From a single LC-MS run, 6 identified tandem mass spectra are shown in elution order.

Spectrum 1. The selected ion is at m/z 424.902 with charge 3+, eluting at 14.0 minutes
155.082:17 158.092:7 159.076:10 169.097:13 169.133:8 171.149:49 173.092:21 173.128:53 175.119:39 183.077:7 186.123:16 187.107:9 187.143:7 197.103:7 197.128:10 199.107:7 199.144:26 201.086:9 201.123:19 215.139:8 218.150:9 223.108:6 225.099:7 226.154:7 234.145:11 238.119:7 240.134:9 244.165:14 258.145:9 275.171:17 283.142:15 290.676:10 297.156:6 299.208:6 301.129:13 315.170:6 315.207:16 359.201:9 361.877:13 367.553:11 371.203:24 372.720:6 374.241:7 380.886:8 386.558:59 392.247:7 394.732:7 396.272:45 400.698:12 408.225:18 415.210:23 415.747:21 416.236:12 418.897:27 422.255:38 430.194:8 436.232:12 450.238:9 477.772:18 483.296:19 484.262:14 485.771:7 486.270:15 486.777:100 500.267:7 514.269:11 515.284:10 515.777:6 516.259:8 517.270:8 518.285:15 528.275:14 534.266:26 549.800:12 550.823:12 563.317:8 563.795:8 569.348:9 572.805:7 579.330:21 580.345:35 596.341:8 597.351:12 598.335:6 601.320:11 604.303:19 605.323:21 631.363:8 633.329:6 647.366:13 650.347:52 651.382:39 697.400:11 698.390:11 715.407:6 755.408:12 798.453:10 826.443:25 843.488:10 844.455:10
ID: DGKEVDRVVGAK
Reliability: 0.99
Peaks accounted for:
mz,ion
201.123,y2-NH3
218.150,y2
258.145,y3-NH3
275.171,y3
283.142,b3-H2O
315.207,y6++
367.553,y10+++
371.203,int(VDR)
372.720,y7++
374.241,y4
386.558,y11+++
400.698,b7++
418.897,parent-H2O+++
422.255,y8++
430.194,b4
450.238,b8++
477.772,y9-H2O++
486.777,y9++
528.275,b10++
550.823,y10++
563.795,b11++
579.330,y11++

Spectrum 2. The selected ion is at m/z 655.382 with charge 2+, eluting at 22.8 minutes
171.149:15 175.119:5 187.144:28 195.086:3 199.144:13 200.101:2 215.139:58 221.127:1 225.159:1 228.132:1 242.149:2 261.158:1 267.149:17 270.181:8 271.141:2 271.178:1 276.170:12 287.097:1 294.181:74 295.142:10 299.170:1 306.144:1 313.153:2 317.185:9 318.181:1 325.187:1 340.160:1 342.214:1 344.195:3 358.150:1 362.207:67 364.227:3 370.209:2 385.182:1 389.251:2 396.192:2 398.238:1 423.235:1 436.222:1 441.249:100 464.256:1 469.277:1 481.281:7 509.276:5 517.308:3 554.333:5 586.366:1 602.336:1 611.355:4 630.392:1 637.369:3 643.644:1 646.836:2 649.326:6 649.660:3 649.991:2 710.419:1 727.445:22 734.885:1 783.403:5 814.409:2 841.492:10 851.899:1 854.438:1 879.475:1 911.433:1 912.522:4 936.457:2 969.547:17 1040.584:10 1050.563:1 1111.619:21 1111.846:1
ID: VVAAGANPIQITR
Reliability: 0.99
Peaks accounted for:
mz,ion
171.149,a2
175.119,y1
199.144,b2
200.101,int(AAG)
242.149,int(VAA)
270.181,b3
271.141,int(AAGA)
276.170,y2
299.170,int(VAAG)
325.187,int(NPI)
340.160,int(GANP)
364.227,y6++
389.251,y3
398.238,b5
469.277,b6
517.308,y4
630.392,y5
710.419,y6-NH3
727.445,y6
841.492,y7
912.522,y8
969.547,y9
1040.584,y10
1111.619,y11

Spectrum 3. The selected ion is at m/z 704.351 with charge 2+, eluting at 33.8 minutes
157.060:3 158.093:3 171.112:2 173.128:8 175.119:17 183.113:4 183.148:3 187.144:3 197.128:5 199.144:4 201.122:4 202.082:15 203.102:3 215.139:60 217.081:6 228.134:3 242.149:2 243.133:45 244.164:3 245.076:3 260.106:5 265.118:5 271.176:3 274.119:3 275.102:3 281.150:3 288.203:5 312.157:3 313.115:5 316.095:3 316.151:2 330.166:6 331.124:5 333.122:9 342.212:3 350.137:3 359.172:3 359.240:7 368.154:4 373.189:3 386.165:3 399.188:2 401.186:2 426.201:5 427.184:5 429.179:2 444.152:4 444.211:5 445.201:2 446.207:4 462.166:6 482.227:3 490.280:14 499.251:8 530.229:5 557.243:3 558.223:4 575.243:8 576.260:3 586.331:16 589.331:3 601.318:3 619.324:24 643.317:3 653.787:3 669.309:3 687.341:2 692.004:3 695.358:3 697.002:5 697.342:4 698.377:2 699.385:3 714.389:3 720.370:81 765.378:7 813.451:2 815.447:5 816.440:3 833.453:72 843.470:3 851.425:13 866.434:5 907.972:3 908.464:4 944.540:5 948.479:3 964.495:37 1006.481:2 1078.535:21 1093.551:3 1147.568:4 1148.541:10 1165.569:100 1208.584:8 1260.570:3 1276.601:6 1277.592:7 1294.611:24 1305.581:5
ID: IESNMLTEMALR
Reliability: 0.99
Peaks accounted for:
mz,ion
158.093,y1-NH3
175.119,y1
202.082,int(SN)
215.139,a2
217.081,int(ES)
243.133,b2
271.176,y2-NH3
288.203,y2
312.157,b3-H2O
313.115,int(ESN-H2O)
330.166,b3
331.124,int(ESN)
333.122,int(SNM)
342.212,y3-NH3
359.172,int(NML)
359.240,y3
426.201,b4-H2O
427.184,b4-NH3
444.211,b4
446.207,int(SNML)
462.166,int(ESNM)
490.280,y4
557.243,b5-H2O
558.223,b5-NH3
619.324,y5
720.370,y6
815.447,y7-H2O
833.453,y7
964.495,y8
1078.535,y9
1147.568,y10-H2O
1148.541,y10-NH3
1165.569,y10
1276.601,y11-H2O
1277.592,y11-NH3
1294.611,y11

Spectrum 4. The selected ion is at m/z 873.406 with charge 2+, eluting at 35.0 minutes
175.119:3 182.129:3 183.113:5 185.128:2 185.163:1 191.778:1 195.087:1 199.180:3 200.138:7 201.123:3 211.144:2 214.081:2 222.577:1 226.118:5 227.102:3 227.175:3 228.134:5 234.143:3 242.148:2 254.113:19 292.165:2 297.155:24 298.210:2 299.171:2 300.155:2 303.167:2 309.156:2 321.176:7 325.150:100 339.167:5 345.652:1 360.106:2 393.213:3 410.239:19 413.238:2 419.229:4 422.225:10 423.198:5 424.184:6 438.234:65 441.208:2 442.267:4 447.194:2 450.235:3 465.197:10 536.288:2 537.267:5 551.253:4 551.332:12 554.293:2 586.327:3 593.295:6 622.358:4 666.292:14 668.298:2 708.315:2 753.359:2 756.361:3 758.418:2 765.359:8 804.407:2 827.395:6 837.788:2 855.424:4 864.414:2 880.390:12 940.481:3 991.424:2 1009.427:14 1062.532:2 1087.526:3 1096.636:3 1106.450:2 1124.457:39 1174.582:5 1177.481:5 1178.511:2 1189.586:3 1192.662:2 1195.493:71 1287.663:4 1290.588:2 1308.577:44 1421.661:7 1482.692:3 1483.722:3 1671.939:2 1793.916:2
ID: (-17.03)-QAAALLADEDVDETSSK
Reliability: 0.99
Peaks accounted for:
mz,ion
185.128,int(AL)
199.180,int(LL-CO)
226.118,a3
227.175,int(LL)
234.143,y2
254.113,b3
297.155,a4
298.210,int(ALL)
300.155,int(LAD)
303.167,y3-H2O
321.176,y3
325.150,b4
360.106,int(DED)
410.239,a5
413.238,int(LLAD)
422.225,y4
438.234,b5
622.358,b7
666.292,y6
765.359,y7
880.390,y8
991.424,y9-H2O
1009.427,y9
1106.450,y10-H2O
1124.457,y10
1177.481,y11-H2O
1178.511,b12-NH3
1195.493,y11
1308.577,y12
1421.661,y13

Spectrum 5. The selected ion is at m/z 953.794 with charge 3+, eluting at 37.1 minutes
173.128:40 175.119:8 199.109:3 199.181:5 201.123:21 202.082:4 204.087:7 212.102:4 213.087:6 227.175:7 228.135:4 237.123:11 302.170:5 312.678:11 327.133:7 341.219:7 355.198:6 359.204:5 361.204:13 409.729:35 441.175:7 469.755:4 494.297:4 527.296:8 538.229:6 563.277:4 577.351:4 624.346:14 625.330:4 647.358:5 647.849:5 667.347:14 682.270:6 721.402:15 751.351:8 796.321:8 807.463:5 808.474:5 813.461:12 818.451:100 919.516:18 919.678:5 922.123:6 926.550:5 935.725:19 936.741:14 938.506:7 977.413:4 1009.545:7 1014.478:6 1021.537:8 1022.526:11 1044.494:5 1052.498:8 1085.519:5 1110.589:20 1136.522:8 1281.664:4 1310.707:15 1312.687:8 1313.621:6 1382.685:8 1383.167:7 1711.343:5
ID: IINPNDPEENPDMFSNLTPPPPAPSR
Reliability: 0.90
Peaks accounted for:
mz,ion
175.119,y1
199.109,int(TP)
199.181,a2
202.082,int(SN)
212.102,int(NP)
213.087,int(DP)
227.175,b2
228.135,int(IN)
312.678,y6++
327.133,int(PND)
341.219,b3
359.204,y3
361.204,y7++
409.729,y8++
441.175,int(NPND)
527.296,y5
624.346,y6
667.347,b6
682.270,int(PNDPEE)
721.402,y7
818.451,y8
1136.522,b10

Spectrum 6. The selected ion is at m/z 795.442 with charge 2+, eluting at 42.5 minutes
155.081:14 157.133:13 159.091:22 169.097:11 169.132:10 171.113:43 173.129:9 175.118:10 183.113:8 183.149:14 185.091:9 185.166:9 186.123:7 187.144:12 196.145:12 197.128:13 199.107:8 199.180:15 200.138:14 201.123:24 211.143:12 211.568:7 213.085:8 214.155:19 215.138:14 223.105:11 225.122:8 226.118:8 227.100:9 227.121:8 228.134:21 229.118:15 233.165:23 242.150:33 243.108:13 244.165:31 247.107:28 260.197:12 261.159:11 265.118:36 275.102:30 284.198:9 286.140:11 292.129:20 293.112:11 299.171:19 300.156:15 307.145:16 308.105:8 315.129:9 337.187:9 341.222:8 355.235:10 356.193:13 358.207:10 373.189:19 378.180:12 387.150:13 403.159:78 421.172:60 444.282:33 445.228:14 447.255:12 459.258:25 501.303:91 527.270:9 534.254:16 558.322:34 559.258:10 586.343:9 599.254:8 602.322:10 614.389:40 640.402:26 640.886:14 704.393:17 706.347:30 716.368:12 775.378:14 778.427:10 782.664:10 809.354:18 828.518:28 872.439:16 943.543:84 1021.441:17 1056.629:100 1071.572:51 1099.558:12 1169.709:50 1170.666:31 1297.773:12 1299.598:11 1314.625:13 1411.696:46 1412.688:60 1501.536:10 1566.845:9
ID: EYQIIDTLIGPSLK
Reliability: 0.99
Peaks accounted for:
mz,ion
260.197,y2
265.118,a2
275.102,b2-H2O
284.198,int(LIG)
293.112,b2
355.235,y7-H2O++
403.159,b3-H2O
421.172,b3
444.282,y4
501.303,y5
534.254,b4
614.389,y6
640.886,y12-NH3++
828.518,y8
943.543,y9
1056.629,y10
1071.572,b9-H2O
1169.709,y11
1297.773,y12

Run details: Biological source: Nicotiana benthamiana. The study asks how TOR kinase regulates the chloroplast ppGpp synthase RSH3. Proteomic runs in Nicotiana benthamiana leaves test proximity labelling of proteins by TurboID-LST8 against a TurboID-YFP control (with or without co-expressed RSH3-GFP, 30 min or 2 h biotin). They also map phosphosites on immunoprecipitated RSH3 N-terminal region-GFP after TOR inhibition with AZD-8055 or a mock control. The sample: material: leaf. Digested with trypsin. The spectra come from Q Exactive, and fragmentation was by HCD.